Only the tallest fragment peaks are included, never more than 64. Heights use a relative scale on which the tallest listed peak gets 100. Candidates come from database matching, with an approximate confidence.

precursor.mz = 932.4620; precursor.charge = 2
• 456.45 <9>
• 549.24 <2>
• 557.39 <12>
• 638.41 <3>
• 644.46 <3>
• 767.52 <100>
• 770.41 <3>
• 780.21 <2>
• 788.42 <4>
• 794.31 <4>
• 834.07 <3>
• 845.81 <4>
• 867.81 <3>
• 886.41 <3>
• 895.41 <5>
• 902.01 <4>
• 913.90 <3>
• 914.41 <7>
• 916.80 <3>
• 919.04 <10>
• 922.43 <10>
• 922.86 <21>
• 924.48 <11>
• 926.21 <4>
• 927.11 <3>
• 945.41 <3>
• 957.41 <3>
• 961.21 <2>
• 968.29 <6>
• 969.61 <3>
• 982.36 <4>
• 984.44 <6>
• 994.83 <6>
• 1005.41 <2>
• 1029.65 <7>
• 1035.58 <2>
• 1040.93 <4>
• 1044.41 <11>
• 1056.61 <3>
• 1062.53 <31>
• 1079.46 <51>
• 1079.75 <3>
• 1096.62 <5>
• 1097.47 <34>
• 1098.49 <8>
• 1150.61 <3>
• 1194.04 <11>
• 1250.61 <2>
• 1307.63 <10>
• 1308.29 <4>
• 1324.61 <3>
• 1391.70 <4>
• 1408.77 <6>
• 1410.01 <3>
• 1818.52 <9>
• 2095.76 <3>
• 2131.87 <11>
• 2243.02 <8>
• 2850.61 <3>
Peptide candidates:
#1 YNFDESNNIPITPLAR, 99%
Mods: none
Chemical formula: C83H126N22O27
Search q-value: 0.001
Protein: Isochorismatase family protein (dnm_055640, A0A975BQG8)
Position in protein: 19-34
Order not fixed by the main ion series: Y1-N7, P10-I11, P13-R16
Interpreted peaks: 767.52: y7 | 1079.46: b9-H2O | 1097.47: b9 | 557.39: y5 | 1307.63: b11 | 456.45: y4 | 1098.49: b9 M+1 | 984.44: b8 | 1408.77: b12 | 994.83: y9 | 1391.70: b12-NH3

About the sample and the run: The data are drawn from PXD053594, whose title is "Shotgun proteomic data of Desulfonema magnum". Derived from Desulfonema magnum str. Montpellier. The study asks how the sulfate-reducing Desulfobacteraceae family achieves its broad substrate range, using proteogenomics of six representative species grown on many substrates. This dataset holds shotgun proteomes of Desulfonema magnum cells grown with different single organic substrates (aliphatic acids and aromatic compounds), one run per substrate here. Sample conditions: material: cells; medium: phenylacetate; extract: whole-cell lysate, in-solution tryptic digest (shotgun). Proteins were digested with trypsin. Measured on Bruker Daltonics amaZon series. Fragments were measured at unit resolution, so match them within 0.5 m/z.